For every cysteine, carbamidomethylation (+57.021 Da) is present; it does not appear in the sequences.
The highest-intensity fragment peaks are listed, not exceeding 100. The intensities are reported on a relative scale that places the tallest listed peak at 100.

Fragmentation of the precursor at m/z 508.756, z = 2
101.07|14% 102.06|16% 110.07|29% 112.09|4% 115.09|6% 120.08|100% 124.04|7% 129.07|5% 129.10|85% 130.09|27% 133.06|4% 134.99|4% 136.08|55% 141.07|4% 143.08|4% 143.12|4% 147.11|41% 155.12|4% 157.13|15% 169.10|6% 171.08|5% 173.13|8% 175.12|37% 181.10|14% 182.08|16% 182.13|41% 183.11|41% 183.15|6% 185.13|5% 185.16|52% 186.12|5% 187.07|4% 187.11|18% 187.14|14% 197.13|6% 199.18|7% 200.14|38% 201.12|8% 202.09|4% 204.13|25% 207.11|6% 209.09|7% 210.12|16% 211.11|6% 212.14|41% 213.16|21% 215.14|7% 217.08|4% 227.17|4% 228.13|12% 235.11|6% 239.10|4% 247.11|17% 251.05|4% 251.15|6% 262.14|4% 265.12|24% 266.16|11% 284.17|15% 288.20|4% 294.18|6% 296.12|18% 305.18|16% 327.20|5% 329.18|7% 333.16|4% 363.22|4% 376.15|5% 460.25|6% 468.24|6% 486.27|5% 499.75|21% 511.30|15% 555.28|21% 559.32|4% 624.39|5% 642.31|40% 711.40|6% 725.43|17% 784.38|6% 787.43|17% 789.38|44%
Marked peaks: y1 +K at 147.11, y2 +G at 204.13, y3 +T at 305.18, y4 +Y at 468.24, y5 +S at 555.28, y6 +S at 642.31, y7 +F at 789.38, b2 +QV at 228.13, y1-H2O at 129.10, y1-NH3 at 130.09, y2-H2O at 186.12, y2-NH3 at 187.11, b2-H2O at 210.12, b2-NH3 at 211.11, a1 at 101.07, a2 at 200.14, p-H2O(2+) at 499.75, imm(F) at 120.08, imm(Y) at 136.08
Top hit: QVFSSYTGK
Probability: 0.99
Chemical formula: C46H69N11O15
Calculated monoisotopic mass: 1015.4975 Da
Intensity explained: 46%
Cleavages seen: 7 of 8
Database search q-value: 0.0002
Source protein: Receptor-type tyrosine-protein phosphatase zeta (Ptprz1, B9EKR1)
Organism: Mus musculus
Measured neutral mass: 1015.497 Da

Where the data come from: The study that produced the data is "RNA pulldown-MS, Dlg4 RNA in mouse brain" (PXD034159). Taxonomy: Mus musculus. The sample: material: brain lysate; extract: RNA pulldown eluate (biotin elution). For digestion, trypsin was used. Which instrument? Q Exactive HF.